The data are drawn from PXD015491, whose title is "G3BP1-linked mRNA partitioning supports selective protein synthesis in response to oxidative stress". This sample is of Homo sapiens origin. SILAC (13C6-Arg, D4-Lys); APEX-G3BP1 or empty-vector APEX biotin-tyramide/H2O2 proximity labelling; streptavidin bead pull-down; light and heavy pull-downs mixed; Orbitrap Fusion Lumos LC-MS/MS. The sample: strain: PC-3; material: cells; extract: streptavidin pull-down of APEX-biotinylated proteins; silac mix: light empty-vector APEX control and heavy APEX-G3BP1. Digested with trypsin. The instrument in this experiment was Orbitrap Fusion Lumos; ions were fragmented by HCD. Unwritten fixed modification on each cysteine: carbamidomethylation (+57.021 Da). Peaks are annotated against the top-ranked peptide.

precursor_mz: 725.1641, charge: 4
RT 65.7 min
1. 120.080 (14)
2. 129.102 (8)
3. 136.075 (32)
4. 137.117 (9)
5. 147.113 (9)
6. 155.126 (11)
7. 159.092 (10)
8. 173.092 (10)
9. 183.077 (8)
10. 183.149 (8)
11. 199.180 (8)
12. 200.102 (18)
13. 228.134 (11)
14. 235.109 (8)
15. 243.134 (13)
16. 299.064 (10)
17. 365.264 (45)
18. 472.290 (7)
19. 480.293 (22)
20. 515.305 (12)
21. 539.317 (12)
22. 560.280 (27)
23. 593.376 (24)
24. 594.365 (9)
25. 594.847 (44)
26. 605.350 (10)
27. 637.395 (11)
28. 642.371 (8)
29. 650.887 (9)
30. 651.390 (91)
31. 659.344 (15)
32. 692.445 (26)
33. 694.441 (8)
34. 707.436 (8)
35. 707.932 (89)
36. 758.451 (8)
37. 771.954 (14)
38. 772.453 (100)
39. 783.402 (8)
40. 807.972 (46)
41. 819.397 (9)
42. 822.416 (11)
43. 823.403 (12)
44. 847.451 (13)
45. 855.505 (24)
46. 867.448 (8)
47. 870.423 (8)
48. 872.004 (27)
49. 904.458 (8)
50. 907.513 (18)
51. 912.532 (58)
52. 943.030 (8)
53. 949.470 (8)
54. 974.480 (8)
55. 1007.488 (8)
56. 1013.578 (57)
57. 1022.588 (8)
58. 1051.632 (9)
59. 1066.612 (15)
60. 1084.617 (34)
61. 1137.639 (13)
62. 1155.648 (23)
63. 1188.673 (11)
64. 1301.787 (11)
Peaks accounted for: {"155.126": "y1", "365.264": "y3", "480.293": "y4", "593.376": "y5", "692.445": "y6", "855.505": "y7", "912.532": "y8", "1013.578": "y9", "1084.617": "y10", "1155.648": "y11", "594.847": "b11 2+", "651.390": "b12 2+", "707.932": "b13 2+", "472.290": "b13 3+", "772.453": "b14 2+", "515.305": "b14 3+", "807.972": "b15 2+", "872.004": "b16 2+", "907.513": "b17 2+", "605.350": "b17 3+", "943.030": "b18 2+", "137.117": "y1-H2O", "1066.612": "y10-H2O", "1137.639": "y11-H2O", "173.092": "int TA", "200.102": "int AQ", "243.134": "int EL", "120.080": "imm. F", "136.075": "imm. Y"}
Proposed sequence: K(+8.01)GIIR(+10.01)PGTAFELLEAQAATGYVIDPIK(+8.01)
Confidence: 99%
Molecular formula: C114[13C]18H215N25[15N]8O38
Monoisotopic mass: 2896.6272 Da
Explained intensity: 72%
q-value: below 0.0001
Source protein: Plectin (PLEC, Q15149)
Protein positions: 4092-4118
Organism: Homo sapiens
Measured neutral mass: 2896.627 Da